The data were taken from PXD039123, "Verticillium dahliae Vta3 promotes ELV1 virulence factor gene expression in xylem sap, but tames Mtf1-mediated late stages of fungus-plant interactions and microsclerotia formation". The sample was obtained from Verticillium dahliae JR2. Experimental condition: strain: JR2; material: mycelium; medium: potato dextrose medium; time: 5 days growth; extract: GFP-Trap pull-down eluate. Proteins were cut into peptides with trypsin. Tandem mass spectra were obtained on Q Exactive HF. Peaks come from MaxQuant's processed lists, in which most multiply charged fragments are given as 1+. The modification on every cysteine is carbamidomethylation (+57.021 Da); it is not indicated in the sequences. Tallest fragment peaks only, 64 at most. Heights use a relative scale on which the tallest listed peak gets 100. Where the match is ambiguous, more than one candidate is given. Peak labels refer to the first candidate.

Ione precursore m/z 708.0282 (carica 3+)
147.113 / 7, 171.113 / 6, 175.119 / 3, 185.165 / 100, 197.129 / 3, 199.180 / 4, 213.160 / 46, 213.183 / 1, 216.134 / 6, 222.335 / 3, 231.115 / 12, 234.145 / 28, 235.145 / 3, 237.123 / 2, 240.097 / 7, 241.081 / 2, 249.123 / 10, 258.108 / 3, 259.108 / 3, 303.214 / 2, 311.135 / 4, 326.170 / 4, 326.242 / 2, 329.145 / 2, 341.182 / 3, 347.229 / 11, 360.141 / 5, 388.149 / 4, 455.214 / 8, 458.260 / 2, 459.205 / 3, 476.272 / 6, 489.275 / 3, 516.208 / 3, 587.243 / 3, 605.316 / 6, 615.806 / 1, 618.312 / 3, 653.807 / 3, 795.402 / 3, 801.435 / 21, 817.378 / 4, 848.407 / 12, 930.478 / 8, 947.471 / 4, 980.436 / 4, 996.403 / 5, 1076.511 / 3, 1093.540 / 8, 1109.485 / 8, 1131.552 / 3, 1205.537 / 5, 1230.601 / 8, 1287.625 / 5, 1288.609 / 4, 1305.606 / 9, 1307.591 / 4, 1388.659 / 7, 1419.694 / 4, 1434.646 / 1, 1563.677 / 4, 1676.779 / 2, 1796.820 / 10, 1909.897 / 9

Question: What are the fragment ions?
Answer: 147.113 is y1, 171.113 is internal LG, 185.165 is a2, 197.129 is internal PV, 213.160 is b2, 216.134 is y2-18, 234.145 is y2, 326.170 is internal EPV, 326.242 is b3, 347.229 is y3, 455.214 is internal EPVE, 458.260 is y4-18, 476.272 is y4, 605.316 is y5, 615.806 is y10^2, 801.435 is y7, 930.478 is y8, 1076.511 is y9-17, 1093.540 is y9, 1230.601 is y10, 1287.625 is y11, 1388.659 is y12, 1796.820 is y16

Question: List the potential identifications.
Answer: VILGSTYTGHYEPVEEISK
Estimated confidence: confident, 99%

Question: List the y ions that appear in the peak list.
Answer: y1, y2, y3, y4, y5, y7, y8, y9, y10, y11, y12 and y16.

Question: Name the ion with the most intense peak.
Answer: m/z 185.165 is due to a2, that is, the first 2 residues (VI), charge 1+, minus CO.

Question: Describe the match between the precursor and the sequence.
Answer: Error -0.1 ppm vs. calculated m/z 708.0283.

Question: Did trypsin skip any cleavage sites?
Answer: It has none.